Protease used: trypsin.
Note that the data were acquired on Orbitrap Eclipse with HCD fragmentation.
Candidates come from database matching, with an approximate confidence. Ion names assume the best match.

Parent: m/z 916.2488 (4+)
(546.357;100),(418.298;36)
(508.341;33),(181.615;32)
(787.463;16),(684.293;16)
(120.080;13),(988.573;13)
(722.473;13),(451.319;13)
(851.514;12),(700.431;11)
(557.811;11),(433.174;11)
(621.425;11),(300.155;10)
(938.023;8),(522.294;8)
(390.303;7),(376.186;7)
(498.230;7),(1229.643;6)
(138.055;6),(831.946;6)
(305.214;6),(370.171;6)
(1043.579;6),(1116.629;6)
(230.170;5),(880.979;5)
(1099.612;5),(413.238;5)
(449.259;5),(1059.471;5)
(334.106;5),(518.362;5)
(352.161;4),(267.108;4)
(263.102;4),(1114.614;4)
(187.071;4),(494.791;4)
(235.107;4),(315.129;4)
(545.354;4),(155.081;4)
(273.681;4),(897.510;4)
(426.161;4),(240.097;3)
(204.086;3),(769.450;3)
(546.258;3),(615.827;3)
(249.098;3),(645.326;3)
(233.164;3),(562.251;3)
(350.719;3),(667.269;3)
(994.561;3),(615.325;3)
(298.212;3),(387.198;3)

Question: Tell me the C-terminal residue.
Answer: K = lysine.

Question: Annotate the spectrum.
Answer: 120.080 imm(F) | 155.081 PG internal | 187.071 AD internal | 235.107 DF-CO internal | 249.098 HE-H2O internal | 263.102 DF internal | 267.108 HE internal | 298.212 ALI internal | 300.155 LDA internal | 305.214 whole tag | 315.129 QAD internal | 334.106 SMD internal | 370.171 QPGS internal | 376.186 DFL internal | 390.303 a1 | 413.238 LDAL internal | 418.298 b1 | 433.174 VSMD internal | 451.319 y1 | 494.791 y6^2+ | 498.230 PGSQQ internal | 508.341 y2 | 518.362 a2 | 546.357 b2 | 621.425 y3 | 700.431 b4 | 722.473 y4 | 769.450 b5-H2O | 787.463 b5 | 851.514 y5 | 880.979 y13^2+ | 897.510 b6-H2O | 988.573 y6 | 1043.579 b7 | 1099.612 y7-NH3 | 1114.614 b8 | 1116.629 y7 | 1229.643 b9

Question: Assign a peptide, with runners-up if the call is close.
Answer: [TMTpro]-IQPGSQQADFLDALIVSMDVIQHETIGK[TMTpro]
Match confidence: confident, 99%
Close rivals: none

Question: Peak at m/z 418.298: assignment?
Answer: That's b1 at m/z 418.298, in other words the first residue (I), charge 1+.